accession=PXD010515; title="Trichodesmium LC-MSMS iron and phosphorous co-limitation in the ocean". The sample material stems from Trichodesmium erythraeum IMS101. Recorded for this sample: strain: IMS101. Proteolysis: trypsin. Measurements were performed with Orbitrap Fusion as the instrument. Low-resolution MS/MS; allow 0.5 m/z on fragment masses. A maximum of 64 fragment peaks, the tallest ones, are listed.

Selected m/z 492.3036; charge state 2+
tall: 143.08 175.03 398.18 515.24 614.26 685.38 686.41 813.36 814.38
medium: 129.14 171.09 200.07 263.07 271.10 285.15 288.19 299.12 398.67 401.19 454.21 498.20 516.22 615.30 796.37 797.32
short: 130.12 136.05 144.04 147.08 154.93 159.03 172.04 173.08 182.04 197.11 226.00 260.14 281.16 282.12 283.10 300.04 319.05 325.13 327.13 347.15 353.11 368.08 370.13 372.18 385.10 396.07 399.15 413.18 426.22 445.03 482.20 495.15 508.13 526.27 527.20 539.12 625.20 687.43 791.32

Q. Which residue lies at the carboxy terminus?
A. The residue is arginine (R).

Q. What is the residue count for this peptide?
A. 9 residues.

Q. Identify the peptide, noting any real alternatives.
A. GLQAVNILR - very strong

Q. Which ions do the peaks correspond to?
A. 143.08 a2, 171.09 b2, 175.03 y1, 271.10 a3 or y2-NH3, 281.16 b3-H2O, 282.12 b3-NH3, 288.19 y2, 299.12 b3, 353.11 b4-NH3, 370.13 b4, 401.19 y3, 498.20 y4-NH3, 515.24 y4, 516.22 y4 isotope, 614.26 y5, 615.30 y5 isotope, 685.38 y6, 686.41 y6 isotope, 791.32 b8-H2O, 796.37 y7-NH3, 797.32 y7-NH3 isotope, 813.36 y7, 814.38 y7 isotope

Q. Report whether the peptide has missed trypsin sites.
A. Zero.

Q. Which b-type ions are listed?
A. b2, b3 and b4.

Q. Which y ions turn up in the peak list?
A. y1, y2, y3, y4, y5, y6 and y7.